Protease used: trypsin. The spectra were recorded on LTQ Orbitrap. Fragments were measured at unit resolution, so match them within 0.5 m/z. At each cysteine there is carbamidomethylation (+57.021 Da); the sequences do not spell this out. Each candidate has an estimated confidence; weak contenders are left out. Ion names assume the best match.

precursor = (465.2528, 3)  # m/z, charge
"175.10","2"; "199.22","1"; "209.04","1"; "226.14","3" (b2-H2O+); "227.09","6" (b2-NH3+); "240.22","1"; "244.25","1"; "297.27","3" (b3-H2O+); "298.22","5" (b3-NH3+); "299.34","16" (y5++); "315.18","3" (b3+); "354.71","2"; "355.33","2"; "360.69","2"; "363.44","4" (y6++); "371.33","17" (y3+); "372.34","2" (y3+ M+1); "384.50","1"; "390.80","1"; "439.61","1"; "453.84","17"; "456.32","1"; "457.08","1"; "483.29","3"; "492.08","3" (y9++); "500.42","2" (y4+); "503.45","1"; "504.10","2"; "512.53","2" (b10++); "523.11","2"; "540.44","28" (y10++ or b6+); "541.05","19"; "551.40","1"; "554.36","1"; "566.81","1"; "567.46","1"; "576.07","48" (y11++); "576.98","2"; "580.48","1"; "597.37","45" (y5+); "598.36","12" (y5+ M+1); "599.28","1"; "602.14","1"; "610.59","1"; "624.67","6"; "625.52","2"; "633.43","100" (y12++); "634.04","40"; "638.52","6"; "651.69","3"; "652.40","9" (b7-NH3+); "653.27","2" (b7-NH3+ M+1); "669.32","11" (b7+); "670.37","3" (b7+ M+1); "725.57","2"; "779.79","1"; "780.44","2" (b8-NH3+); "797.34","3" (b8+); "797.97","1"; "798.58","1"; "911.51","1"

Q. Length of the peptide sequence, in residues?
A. Residues: 13.

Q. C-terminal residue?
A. Arginine, written R.

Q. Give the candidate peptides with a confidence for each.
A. KDAPAGEKPEPVR (near certain, 99%)

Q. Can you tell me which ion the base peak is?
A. The peak at m/z 633.43 is assigned to y12++, which represents the last 12 residues (DAPAGEKPEPVR), charge 2+.